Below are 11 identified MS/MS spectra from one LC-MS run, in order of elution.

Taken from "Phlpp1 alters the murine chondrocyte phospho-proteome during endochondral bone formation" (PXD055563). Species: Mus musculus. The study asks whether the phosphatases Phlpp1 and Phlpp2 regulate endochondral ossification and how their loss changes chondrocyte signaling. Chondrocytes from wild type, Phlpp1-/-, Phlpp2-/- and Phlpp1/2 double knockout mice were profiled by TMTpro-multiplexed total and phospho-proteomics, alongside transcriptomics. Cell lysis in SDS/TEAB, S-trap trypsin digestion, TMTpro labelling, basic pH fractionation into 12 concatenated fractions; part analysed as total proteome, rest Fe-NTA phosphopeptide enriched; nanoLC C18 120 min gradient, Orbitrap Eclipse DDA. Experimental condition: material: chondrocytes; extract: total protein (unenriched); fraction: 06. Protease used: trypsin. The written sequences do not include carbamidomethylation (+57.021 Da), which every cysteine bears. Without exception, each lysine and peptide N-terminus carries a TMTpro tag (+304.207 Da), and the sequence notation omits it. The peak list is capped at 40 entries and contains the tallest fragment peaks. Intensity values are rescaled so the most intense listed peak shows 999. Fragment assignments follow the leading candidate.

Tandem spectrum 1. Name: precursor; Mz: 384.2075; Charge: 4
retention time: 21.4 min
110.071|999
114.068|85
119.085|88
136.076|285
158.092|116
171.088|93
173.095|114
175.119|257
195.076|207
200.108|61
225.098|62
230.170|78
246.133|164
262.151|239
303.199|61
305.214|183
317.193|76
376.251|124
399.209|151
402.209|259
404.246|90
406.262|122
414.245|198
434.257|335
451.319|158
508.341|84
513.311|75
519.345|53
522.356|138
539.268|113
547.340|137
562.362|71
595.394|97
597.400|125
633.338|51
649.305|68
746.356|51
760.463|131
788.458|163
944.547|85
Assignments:
ion	m/z
y1 +R	175.12
y2 +S	262.15
y3 +H	399.21
y3++	200.11
y5 +SY	649.31
y6 +P	746.36
b1 +T	406.26
b2 +R	562.36
b4 +PE	788.46
y1-NH3	158.09
b5-H2O++	434.26
a4	760.46
int. HS	225.10
imm H	110.07
imm Y	136.08
tag ion	305.21
Hits:
#1 TRPEPSYHSR (secure, 99%)

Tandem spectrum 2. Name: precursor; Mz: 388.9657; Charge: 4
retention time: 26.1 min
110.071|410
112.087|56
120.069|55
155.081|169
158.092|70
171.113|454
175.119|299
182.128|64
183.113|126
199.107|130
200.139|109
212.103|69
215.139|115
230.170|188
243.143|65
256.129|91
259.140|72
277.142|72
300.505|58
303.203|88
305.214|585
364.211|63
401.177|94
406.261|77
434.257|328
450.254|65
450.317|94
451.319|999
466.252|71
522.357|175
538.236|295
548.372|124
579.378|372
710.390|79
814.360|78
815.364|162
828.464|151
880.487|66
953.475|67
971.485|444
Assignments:
ion	m/z
y1 +K	451.32
b1 +E	434.26
b3++ +HR	364.21
b3+++	243.14
b5 +ED	971.49
b3-NH3	710.39
b5-H2O	953.48
a1	406.26
int. RED	401.18
int. HRED	538.24
imm H	110.07
imm R-NH3	112.09
tag ion	305.21
Hits:
#1 EHREDMK (probable, 90%)

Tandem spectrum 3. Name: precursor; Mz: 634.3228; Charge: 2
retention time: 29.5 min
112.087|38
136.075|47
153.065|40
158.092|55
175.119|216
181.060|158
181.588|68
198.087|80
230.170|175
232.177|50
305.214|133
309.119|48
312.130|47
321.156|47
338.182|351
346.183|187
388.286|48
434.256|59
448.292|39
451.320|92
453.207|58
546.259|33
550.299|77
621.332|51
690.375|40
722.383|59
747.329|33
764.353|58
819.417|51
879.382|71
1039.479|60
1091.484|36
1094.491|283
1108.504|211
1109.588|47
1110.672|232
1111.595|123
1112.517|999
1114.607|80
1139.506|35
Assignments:
ion	m/z
y1 +R	175.12
y3 +GN	346.18
y5 +AE	546.26
b3 +GGM	550.30
b4 +A	621.33
b5 +T	722.38
y1-NH3	158.09
imm R-NH3	112.09
tag ion	305.21
Hits:
#1 GGMATAEGNR (probable, 90%)

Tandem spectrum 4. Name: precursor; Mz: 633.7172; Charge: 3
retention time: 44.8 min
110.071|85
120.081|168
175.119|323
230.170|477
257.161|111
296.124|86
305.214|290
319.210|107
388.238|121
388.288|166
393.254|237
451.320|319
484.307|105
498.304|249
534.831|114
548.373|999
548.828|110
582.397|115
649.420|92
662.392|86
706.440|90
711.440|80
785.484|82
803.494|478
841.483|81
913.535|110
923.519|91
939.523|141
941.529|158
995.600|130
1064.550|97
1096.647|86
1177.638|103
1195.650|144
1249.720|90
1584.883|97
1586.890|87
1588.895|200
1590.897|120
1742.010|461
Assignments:
ion	m/z
y1 +K	451.32
y2 +P	548.37
y3 +T	649.42
y4 +G	706.44
y5 +P	803.49
b3 +KEE	995.60
b3++	498.30
b4 +T	1096.65
b4++	548.83
y5-H2O	785.48
tag ion	305.21
Hits:
#1 KEETPGTPK (secure, 99%)

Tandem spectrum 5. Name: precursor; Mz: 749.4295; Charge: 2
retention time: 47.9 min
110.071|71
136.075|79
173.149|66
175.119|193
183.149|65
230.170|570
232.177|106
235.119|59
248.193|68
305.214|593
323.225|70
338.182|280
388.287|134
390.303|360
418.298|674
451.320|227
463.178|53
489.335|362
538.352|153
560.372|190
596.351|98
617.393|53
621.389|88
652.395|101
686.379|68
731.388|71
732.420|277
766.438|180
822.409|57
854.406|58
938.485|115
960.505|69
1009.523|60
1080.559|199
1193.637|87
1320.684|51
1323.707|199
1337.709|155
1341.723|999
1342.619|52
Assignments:
ion	m/z
y1 +K	451.32
y2 +S	538.35
y3 +N	652.40
y4 +N	766.44
y6 +GD	938.49
y7 +A	1009.52
y8 +A	1080.56
b1 +L	418.30
b2 +A	489.34
b3 +A	560.37
b4 +G	617.39
b5 +D	732.42
b7 +NN	960.51
a1	390.30
tag ion	305.21
Hits:
#1 LAAGDNNSK (secure, 99%)

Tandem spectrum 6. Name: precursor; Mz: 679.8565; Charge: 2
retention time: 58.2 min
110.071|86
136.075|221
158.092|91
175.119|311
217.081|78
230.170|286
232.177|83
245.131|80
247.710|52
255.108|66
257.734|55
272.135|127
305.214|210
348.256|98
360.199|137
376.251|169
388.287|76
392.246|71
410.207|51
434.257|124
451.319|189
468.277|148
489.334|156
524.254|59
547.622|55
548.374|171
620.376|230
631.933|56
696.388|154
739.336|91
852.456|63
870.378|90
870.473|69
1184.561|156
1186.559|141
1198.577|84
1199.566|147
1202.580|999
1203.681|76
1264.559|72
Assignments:
ion	m/z
y1 +R	175.12
y3 +AN	360.20
y6 +YSE	739.34
y7 +M	870.38
b1 +A	376.25
b2 +L	489.33
b3 +M	620.38
b5 +YS	870.47
y1-NH3	158.09
y2-NH3	272.14
b5-H2O	852.46
a1	348.26
imm Y	136.08
tag ion	305.21
Hits:
#1 ALMYSEANR (secure, 99%)

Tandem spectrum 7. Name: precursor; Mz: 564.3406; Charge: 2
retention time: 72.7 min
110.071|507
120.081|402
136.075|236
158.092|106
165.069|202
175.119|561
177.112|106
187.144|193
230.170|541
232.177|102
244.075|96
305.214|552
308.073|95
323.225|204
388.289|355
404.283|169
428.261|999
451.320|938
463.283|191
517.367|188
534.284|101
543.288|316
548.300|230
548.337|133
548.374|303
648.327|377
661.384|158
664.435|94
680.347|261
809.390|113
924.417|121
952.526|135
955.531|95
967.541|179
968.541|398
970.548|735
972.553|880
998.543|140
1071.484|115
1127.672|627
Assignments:
ion	m/z
y1 +R	175.12
b1 +V	404.28
b2 +L	517.37
b3 +F	664.44
y1-NH3	158.09
prec	1127.67
imm F	120.08
tag ion	305.21
Hits:
#1 VLFTSTR (probable, 90%)

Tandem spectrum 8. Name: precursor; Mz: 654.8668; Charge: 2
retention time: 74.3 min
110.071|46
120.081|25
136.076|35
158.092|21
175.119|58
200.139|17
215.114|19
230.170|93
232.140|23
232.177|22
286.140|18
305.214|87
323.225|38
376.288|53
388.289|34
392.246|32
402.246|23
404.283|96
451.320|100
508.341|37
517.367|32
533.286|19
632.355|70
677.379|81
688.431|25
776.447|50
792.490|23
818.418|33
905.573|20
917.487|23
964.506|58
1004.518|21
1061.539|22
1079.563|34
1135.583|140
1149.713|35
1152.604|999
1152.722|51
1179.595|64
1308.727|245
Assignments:
ion	m/z
y1 +R	175.12
y2 +G	232.14
y4 +GI	402.25
y5 +M	533.29
y6 +V	632.36
y8 +GE	818.42
y9 +V	917.49
b1 +S	392.25
b4 +VGE	677.38
b5 +V	776.45
b7 +MG	964.51
y1-NH3	158.09
y2-NH3	215.11
prec	1308.73
tag ion	305.21
Hits:
#1 SVGEVMGIGR (secure, 99%)

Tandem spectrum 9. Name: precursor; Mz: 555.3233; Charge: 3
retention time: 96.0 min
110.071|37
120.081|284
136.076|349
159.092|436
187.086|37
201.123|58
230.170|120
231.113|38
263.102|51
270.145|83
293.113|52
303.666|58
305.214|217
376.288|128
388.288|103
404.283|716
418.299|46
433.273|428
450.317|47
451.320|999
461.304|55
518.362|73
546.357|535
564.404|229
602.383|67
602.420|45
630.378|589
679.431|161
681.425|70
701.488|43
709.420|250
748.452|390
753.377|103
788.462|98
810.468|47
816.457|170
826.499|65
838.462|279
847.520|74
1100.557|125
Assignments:
ion	m/z
y1 +K	451.32
y2 +I	564.40
y3 +D	679.43
y4 +F	826.50
b1 +Q	433.27
b2 +L	546.36
b3 +Y	709.42
b4 +E	838.46
b6 +FD	1100.56
a2	518.36
a3	681.43
a4	810.47
int. FD	263.10
int. YE	293.11
imm F	120.08
imm Y	136.08
tag ion	305.21
Hits:
#1 QLYEFDIK (secure, 99%)

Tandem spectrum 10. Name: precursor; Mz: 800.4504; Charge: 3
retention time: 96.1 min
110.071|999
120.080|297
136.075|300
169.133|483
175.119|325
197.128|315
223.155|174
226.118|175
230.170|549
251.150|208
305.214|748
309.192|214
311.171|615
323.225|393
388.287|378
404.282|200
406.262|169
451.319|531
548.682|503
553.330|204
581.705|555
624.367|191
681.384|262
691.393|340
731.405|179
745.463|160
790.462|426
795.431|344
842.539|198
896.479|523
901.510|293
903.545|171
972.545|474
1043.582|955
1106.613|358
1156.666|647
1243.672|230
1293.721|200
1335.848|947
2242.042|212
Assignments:
ion	m/z
y1 +R	175.12
y7	731.41
y9 +GL	901.51
y10 +A	972.55
y11 +A	1043.58
y12 +L	1156.67
y13 +H	1293.72
b1 +T	406.26
b2 +F	553.33
b3 +A	624.37
b4 +G	681.38
b5 +N	795.43
b6 +T	896.48
b8 +PL	1106.61
b9 +H	1243.67
int. LH-CO	223.16
int. LH	251.15
imm H	110.07
imm F	120.08
tag ion	305.21
Hits:
#1 TFAGNTPLHLAAGLGSPTLTR (secure, 99%)

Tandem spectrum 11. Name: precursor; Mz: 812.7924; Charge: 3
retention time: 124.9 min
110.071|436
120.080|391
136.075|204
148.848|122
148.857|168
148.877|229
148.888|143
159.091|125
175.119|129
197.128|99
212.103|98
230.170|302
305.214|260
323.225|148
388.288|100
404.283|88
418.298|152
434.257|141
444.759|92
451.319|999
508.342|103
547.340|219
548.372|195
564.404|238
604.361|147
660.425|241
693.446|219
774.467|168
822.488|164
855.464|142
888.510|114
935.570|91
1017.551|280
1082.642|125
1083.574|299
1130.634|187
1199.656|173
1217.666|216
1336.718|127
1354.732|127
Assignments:
ion	m/z
y1 +K	451.32
y2 +I	564.40
y3 +E	693.45
y4 +E	822.49
y5 +L	935.57
y6 +F	1082.64
b1 +E	434.26
b2 +L	547.34
b3 +I	660.43
b4 +N	774.47
b5 +N	888.51
b6 +E	1017.55
b7 +L	1130.63
b8 +S	1217.67
b9 +H	1354.73
b8-H2O	1199.66
b9-H2O	1336.72
imm H	110.07
imm F	120.08
tag ion	305.21
Hits:
#1 ELINNELSHFLEEIK (secure, 99%)